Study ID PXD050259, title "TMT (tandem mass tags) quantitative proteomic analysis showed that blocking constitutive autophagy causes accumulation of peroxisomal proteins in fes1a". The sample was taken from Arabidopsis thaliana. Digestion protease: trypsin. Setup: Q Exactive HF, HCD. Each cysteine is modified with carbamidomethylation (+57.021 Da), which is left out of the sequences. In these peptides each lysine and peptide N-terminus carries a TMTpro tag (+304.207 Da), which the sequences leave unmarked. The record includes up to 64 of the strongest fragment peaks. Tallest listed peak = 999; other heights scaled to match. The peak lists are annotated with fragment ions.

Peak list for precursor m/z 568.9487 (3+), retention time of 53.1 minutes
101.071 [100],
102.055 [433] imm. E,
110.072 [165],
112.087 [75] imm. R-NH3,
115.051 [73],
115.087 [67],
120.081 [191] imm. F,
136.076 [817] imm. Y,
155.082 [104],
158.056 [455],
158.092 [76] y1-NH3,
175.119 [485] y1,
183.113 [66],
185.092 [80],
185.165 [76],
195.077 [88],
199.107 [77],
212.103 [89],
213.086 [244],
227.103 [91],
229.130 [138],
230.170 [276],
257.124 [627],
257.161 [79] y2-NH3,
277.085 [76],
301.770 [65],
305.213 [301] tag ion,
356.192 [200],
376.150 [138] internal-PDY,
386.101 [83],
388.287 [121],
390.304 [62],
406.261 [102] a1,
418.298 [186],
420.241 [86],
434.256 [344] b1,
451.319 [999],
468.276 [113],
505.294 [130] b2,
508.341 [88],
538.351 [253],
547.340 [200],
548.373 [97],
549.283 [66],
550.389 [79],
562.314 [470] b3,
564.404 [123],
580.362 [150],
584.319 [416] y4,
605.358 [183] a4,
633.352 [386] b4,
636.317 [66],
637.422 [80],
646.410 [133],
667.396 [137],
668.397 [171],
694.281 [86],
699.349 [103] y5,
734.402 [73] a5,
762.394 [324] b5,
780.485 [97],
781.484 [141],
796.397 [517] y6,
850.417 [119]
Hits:
#1 EAGAEM[Oxidation]PDYFVR 90%
Explained intensity: 45%
Backbone bonds with an ion: 9 of 11
Precursor neutral mass: 1703.824 Da
Residues the ladder does not order: Y9-V11